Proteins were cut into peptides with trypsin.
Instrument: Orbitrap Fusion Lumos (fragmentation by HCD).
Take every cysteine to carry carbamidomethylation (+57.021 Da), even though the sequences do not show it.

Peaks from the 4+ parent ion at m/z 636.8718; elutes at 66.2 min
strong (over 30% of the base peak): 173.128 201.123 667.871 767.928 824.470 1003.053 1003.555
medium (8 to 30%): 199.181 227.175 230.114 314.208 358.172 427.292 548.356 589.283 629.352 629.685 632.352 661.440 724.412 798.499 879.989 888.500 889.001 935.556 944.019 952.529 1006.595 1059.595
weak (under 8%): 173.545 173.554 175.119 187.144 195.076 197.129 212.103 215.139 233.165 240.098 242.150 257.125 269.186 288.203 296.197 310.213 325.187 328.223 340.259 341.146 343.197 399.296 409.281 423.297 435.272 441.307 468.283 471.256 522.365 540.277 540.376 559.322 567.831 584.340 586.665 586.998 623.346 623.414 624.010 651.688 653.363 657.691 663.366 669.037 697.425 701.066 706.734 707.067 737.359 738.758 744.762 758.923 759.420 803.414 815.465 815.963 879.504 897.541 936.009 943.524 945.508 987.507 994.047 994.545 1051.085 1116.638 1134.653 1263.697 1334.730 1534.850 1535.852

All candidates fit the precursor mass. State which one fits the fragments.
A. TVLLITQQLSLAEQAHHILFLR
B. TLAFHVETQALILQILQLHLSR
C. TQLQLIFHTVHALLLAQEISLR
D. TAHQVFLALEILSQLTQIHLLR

Candidate A: TVLLITQQLSLAEQAHHILFLR. How many b and y ions match? 30 for A, 2 for B, 7 for C and 2 for D.

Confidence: high
Matched peaks: y(1) = 175.119, y(2) = 288.203, y(3) = 435.272, y(4) = 548.356, y(5) = 661.440, y(6) = 798.499, y(7) = 935.556, y(7)++ = 468.283, y(8) = 1006.595, y(9) = 1134.653, y(9)++ = 567.831, y(10) = 1263.697, y(10)++ = 632.352, y(11) = 1334.730, y(11)++ = 667.871, y(12)++ = 724.412, y(13) = 1534.850, y(13)++ = 767.928, y(14)++ = 824.470, y(15)++ = 888.500, y(16)++ = 952.529, y(17)++ = 1003.053, y(17)+++ = 669.037, y(18)++ = 1059.595, y(18)+++ = 706.734, b(2) = 201.123, b(3) = 314.208, b(4) = 427.292, b(5) = 540.376, b(8) = 897.541, y(9)-NH3++ = 559.322, y(10)-H2O++ = 623.346, y(13)-H2O++ = 758.923, y(13)-NH3++ = 759.420, y(14)-H2O++ = 815.465, y(14)-NH3++ = 815.963, y(15)-NH3++ = 879.989, y(16)-H2O++ = 943.524, y(16)-NH3++ = 944.019, y(17)-H2O++ = 994.047, y(17)-NH3++ = 994.545, y(18)-NH3++ = 1051.085, b(3)-H2O = 296.197, b(4)-H2O = 409.281, b(5)-H2O = 522.365, b(6)-H2O = 623.414, a(2) = 173.128, a(4) = 399.296, int IT-CO = 187.144, int IT-H2O = 197.129, int LL-CO = 199.181, int TQ-H2O = 212.103, int IT = 215.139, int LL = 227.175, int TQ = 230.114, int QL = 242.150, int QQ = 257.125, int LIT-H2O = 310.213, int ITQ-H2O = 325.187, int LIT = 328.223, int LLI = 340.259, int ITQ = 343.197, int TQQ = 358.172, int LLIT = 441.307, int ITQQ = 471.256, y(18)+++ iso1 = 707.067, y(15)++ iso1 = 889.001, y(17)++ iso1 = 1003.555, y(13) iso1 = 1535.852